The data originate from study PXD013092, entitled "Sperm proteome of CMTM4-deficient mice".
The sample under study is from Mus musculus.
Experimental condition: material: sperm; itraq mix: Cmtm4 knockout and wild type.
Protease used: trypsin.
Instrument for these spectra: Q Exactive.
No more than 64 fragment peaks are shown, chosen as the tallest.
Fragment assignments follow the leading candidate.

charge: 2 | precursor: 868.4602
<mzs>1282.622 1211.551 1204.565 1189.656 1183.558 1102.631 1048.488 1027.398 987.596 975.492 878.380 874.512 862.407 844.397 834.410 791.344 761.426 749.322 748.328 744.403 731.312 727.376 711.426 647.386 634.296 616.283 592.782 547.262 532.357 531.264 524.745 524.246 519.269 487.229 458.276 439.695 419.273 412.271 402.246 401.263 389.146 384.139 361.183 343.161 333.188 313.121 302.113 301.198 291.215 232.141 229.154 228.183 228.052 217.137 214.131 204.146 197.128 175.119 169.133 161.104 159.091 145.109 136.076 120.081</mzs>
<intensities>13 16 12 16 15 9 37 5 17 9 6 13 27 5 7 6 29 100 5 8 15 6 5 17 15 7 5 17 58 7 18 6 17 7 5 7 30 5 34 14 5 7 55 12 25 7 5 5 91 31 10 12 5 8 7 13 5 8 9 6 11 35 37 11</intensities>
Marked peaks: 145.109 [cleaved tag]; 159.091 [immonium W]; 204.146 [a1]; 232.141 [b1]; 291.215 [y1]; 333.188 [a2]; 343.161 [int(LND)]; 361.183 [b2]; 389.146 [int(WSD)]; 401.263 [y2-18]; 402.246 [y2-17]; 419.273 [y2]; 519.269 [a3]; 532.357 [y3]; 547.262 [b3]; 616.283 [b4-18]; 634.296 [b4]; 647.386 [y4]; 731.312 [b5-18]; 744.403 [y5-17]; 749.322 [b5]; 761.426 [y5]; 834.410 [a6]; 844.397 [b6-18]; 862.407 [b6]; 874.512 [y6]; 975.492 [b7]; 987.596 [y7]; 1102.631 [y8]; 1189.656 [y9]; 1204.565 [b9]
Peptide call: (itraq4)-SEWSDLLNDLQK(itraq4) (confidence 99%)
Modifications: an iTRAQ 4-plex tag on the N-terminus and an iTRAQ 4-plex tag on K12
Molecular formula: C71[13C]6H122N18[15N]2O25
Share of listed intensity explained: 71%
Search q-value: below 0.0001